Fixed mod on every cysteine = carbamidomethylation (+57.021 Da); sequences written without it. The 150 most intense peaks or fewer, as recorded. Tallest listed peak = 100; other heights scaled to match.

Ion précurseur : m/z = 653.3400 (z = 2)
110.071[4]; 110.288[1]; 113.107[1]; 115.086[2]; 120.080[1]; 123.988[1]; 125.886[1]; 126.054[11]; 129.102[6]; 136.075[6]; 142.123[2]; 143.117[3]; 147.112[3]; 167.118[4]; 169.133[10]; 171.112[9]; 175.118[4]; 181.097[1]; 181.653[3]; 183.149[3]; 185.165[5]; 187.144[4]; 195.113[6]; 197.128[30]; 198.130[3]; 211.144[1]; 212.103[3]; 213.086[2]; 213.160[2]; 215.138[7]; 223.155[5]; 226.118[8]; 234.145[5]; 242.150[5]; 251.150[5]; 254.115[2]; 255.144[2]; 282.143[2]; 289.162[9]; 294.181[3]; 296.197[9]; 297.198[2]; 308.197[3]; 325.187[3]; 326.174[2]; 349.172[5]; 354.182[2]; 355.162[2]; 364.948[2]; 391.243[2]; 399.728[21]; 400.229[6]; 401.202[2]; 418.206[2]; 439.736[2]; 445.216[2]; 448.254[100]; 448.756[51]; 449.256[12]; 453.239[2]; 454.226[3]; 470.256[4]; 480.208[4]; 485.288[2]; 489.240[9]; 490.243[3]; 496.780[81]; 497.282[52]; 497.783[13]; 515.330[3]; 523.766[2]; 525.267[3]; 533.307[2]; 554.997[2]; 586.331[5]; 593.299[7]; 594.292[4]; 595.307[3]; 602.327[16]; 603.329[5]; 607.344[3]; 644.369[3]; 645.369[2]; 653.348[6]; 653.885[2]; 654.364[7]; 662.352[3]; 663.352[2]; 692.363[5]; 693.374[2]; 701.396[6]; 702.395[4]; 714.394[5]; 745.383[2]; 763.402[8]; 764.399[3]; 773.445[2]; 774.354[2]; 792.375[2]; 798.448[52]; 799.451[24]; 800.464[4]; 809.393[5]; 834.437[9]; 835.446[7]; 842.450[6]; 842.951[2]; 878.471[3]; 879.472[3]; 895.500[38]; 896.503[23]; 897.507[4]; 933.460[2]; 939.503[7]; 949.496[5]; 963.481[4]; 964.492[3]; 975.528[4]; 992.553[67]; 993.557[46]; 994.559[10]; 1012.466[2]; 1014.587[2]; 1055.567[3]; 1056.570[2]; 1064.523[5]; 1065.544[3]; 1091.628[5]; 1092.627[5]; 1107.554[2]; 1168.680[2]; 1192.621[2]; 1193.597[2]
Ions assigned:
mz,ion
147.112,y1 +K
234.145,y2 +S
349.172,y3 +D
480.208,y4 +M
593.299,y5 +L
692.363,y6 +V
763.402,y7 +A
834.437,y8 +A
963.481,y9 +E
1064.523,y10 +T
171.112,b2 +LG
242.150,b3 +A
129.102,y1-H2O
745.383,y7-H2O
523.766,y10-H2O²⁺
325.187,b4-H2O
454.226,b5-H2O
525.267,b6-H2O
939.503,b10-H2O
143.117,a2
764.399,y7 isotope
835.446,y8 isotope
964.492,y9 isotope
Interpretation: LGATEAAVLMDSK
Reliability: 90%
Modifications: none
Precursor error: +0.6 ppm
Cleavages seen: 11 of 12
From protein: Bifunctional protein Rv2228c (Rv2228c, P9WLH5)
Neutral mass: 1304.665 Da
Order not shown by the fragments: L1-G2
Probable second peptide in the scan: LTVPPPVIAENR (2+, m/z 653.38): y1 175.118, b2 215.138, y2 289.162, y3 418.206, y4 489.240, y5 602.327, y6 701.396, y7 798.448, y8 895.500, y9 992.553

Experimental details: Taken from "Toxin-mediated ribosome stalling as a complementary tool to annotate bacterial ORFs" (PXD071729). Organism: Mycobacterium tuberculosis H37Rv. Cleavage enzyme: trypsin. Measurements were performed with Orbitrap Eclipse as the instrument.